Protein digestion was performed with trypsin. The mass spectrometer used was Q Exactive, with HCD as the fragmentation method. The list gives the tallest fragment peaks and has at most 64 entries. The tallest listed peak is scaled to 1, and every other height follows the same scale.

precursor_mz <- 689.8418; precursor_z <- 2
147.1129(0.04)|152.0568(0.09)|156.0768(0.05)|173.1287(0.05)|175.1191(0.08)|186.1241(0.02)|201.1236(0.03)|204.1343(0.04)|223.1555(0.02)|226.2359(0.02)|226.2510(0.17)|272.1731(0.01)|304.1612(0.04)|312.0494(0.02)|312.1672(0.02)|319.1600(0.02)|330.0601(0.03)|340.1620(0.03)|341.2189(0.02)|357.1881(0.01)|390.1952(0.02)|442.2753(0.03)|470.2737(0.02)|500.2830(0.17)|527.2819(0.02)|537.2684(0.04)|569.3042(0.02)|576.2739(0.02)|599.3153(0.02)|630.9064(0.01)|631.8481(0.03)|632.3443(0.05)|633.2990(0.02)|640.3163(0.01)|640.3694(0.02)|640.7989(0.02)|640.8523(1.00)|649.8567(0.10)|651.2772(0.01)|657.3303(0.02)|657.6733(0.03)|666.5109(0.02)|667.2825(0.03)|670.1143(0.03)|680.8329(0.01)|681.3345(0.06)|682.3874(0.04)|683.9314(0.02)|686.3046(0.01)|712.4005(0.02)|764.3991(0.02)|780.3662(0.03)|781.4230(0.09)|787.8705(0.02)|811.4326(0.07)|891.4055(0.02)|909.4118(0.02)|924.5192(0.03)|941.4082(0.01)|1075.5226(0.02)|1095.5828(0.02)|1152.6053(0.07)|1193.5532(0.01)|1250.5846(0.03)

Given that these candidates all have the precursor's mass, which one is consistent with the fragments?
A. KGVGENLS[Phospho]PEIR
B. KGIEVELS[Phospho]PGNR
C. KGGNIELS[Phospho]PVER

(C)

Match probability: 99%
Ion assignments:
175.12	y1
304.16	y2
500.28	y4
667.28	y5
780.37	y6
909.41	y7
1193.55	y10
1250.58	y11
186.12	b2
357.19	b4
470.27	b5
599.32	b6
712.40	b7
1075.52	b10
569.30	y5-H3PO4
682.39	y6-H3PO4
811.43	y7-H3PO4
891.41	y7-H2O
924.52	y8-H3PO4
1095.58	y10-H3PO4
1152.61	y11-H3PO4
340.16	b4-NH3
781.42	b8-H3PO4
442.28	a5
640.85	p-H3PO4++
680.83	p-H2O++
681.33	p-NH3++